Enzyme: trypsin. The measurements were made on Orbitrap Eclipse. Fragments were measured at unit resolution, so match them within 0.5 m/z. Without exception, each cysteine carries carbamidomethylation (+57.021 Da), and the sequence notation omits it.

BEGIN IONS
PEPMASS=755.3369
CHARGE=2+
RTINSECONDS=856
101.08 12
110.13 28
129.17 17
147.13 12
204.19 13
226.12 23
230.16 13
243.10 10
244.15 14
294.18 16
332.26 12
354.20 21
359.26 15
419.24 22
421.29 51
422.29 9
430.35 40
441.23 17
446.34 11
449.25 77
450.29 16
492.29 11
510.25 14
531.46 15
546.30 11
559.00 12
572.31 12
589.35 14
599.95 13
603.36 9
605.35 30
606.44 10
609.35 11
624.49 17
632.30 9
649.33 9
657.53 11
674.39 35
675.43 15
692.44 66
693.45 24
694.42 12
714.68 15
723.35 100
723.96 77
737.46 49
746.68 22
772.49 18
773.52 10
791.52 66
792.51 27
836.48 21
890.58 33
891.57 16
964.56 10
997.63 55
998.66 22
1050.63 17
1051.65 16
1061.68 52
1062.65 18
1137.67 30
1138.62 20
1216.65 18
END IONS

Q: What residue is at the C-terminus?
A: The residue is lysine (K).

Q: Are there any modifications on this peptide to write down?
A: Affirmative: cyclisation to pyroglutamate on the N-terminus and oxidation on M13.

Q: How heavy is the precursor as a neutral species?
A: 1508.659 Da, calculated as (m/z − 1.00728) × 2.

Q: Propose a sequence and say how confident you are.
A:
1. [Gln->pyro-Glu]-QAEHPGAPTQSEM[Oxidation]K - 95%

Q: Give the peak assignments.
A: [(110.13, "imm H"), (129.17, "y1-H2O"), (147.13, "y1"), (294.18, "b3-H2O or y2"), (421.29, "a4"), (449.25, "b4"), (450.29, "b4 isotope"), (492.29, "y4-H2O"), (510.25, "y4"), (531.46, "y10^2"), (546.30, "b5"), (599.95, "y11^2 or b12-H2O^2"), (603.36, "b6"), (674.39, "b7"), (675.43, "b7 isotope"), (746.68, "prec-H2O^2"), (836.48, "y7"), (964.56, "y9"), (1061.68, "y10"), (1062.65, "y10 isotope"), (1216.65, "b12")]

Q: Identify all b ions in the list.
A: b4, b5, b6, b7 and b12.

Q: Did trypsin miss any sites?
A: It has none.